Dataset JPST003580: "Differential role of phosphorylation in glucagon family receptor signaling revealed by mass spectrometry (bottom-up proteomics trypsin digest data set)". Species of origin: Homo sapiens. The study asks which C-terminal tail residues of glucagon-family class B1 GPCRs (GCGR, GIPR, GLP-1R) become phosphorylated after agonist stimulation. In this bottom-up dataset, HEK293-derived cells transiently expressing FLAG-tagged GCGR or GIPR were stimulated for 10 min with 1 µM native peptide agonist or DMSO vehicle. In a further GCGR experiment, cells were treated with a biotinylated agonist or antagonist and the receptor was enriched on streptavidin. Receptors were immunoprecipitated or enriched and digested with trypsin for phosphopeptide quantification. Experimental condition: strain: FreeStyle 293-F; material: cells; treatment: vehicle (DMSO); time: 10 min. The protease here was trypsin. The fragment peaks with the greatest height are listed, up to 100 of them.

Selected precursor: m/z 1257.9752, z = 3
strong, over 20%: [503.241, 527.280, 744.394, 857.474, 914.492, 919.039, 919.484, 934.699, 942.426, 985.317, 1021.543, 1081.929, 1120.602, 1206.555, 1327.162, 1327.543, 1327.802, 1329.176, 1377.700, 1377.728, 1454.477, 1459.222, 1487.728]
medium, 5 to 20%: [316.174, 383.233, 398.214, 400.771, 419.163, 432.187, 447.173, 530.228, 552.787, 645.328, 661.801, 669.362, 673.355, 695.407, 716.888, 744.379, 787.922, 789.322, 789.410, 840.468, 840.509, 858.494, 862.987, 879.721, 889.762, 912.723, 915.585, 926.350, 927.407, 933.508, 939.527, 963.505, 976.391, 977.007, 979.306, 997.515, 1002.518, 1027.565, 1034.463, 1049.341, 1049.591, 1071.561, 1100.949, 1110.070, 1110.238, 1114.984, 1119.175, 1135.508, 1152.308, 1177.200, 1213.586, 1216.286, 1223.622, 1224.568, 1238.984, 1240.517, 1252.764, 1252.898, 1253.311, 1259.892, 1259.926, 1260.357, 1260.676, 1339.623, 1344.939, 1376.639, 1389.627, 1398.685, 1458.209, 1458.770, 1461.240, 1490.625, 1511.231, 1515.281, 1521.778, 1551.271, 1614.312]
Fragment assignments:
919.484	y8+
963.505	y18++
1071.561	y20++
1327.162	y25++
1458.209	y27++
1614.312	y30++
673.355	b7+
744.394	b8+
857.474	b9+
1223.622	y11-NH3+
527.280	b6-H2O+
1002.518	b10-H2O+
Proposed sequence: GSITSVQAIYVPADDLTDPAPATTFAHLD[+57.0215]ATTVLSR
Chance of being right: 30%
Runners-up: nothing close
Observed mass: 3770.904 Da